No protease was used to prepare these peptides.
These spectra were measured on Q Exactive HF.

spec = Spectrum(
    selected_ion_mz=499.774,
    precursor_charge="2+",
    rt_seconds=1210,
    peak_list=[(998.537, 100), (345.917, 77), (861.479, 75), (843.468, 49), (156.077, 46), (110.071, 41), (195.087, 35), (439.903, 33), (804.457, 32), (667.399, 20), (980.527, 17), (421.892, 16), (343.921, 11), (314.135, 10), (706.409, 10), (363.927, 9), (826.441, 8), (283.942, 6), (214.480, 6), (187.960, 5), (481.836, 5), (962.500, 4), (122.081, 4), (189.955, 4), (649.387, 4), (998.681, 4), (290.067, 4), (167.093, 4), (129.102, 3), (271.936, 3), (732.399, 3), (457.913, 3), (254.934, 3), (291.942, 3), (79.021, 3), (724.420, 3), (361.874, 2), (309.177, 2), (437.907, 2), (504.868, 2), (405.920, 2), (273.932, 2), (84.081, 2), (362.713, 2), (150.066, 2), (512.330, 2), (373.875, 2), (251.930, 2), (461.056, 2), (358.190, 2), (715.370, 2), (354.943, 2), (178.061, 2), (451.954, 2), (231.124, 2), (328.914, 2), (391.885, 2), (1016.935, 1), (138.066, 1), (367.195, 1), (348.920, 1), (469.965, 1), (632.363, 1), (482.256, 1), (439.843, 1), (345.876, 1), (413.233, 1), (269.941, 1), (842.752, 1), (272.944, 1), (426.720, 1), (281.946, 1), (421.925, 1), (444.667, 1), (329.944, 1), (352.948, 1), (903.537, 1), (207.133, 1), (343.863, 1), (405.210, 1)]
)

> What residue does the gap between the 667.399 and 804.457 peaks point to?
For a gap of 137.058, the match is histidine (H), with residue mass 137.059.

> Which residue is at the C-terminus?
Histidine [H].

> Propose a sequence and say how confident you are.
HGHGRIGKH
Match probability: 0.99

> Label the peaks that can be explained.
998.537 is precursor+; 861.479 is y8+; 843.468 is b8+; 156.077 is y1+; 110.071 is imm. H; 195.087 is b2+; 804.457 is y7+; 667.399 is y6+; 314.135 is b3-H2O+; 826.441 is b8-NH3+; 167.093 is a2+; 84.081 is imm. K-NH3; 358.190 is b7++; 715.370 is b7+; 138.066 is y1-H2O+; 413.233 is b8-H2O++

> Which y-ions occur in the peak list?
y1, y6, y7 and y8.

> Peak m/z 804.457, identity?
m/z 804.457 is labelled y7+, which refers to the last 7 residues (HGRIGKH), charge 1+.

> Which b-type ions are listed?
b2, b7 and b8.

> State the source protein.
Large ribosomal subunit protein uL15 (RPL27A, P46776, Homo sapiens), residues 17 to 25.